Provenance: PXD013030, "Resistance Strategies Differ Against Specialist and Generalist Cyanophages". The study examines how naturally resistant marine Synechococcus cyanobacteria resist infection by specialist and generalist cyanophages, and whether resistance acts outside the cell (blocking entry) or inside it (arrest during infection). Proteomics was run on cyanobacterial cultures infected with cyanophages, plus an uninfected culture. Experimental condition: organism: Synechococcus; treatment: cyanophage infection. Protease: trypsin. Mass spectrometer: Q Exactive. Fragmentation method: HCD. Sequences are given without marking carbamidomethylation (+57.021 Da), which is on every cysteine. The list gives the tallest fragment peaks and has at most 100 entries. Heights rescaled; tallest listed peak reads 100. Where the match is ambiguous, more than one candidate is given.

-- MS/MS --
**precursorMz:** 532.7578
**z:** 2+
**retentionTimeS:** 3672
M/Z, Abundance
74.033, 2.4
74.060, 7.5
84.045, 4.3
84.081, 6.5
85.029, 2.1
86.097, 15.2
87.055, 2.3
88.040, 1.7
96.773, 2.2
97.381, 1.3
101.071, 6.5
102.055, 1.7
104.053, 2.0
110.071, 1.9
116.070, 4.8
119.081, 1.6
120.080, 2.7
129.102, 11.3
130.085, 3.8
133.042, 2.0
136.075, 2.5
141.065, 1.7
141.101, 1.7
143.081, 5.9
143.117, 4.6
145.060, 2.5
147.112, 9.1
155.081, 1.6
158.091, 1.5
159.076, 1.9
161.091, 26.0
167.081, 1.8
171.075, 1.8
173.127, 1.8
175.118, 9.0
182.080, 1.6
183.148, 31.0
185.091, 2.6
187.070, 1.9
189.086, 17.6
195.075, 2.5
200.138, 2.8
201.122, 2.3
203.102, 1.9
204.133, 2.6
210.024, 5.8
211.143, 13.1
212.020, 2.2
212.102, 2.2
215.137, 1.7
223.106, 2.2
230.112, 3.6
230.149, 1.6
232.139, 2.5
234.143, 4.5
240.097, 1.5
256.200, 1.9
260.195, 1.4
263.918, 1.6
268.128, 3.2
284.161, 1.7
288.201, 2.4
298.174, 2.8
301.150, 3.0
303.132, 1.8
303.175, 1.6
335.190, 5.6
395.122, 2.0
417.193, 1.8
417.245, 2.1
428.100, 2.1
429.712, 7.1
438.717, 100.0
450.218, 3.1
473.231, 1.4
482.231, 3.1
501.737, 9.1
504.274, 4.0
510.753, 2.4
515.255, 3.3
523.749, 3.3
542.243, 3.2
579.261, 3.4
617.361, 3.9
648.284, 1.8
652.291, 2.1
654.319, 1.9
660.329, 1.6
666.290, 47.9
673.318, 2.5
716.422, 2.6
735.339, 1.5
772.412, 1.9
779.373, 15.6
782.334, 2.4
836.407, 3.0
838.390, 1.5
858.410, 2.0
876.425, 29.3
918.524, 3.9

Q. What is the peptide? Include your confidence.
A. TSPISEDTSK [0.99]

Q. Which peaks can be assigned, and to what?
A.
a(1) 74.060
imm. E-18 84.045
imm. K-17 84.081
imm. L/I 86.097
imm. D 88.040
imm. E 102.055
y(1)-18 129.102
y(1)-17 130.085
y(1) 147.112
a(2) 161.091
SP-18 internal 167.081
b(2)-18 171.075
IS-28 internal 173.127
PI-28 internal 183.148
SP internal 185.091
b(2) 189.086
IS internal 201.122
PI internal 211.143
y(2) 234.143
b(3)-18 268.128
SPI internal 298.174
y(3) 335.190
y(8)-18^2 429.712
y(8)^2 438.717
y(4) 450.218
y(9)-18^2 473.231
y(9)^2 482.231
parent-18^2 523.749
PISED internal 542.243
y(5) 579.261
y(6)-18 648.284
y(6) 666.290
y(7) 779.373
y(8)-18 858.410
y(8) 876.425

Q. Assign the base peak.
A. The annotation at m/z 438.717 is y(8)^2, which stands for the last 8 residues (PISEDTSK), charge 2+.

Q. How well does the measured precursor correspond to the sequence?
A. A theoretical m/z of 532.7589 puts the error at -2.1 ppm.

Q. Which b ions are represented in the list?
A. b2.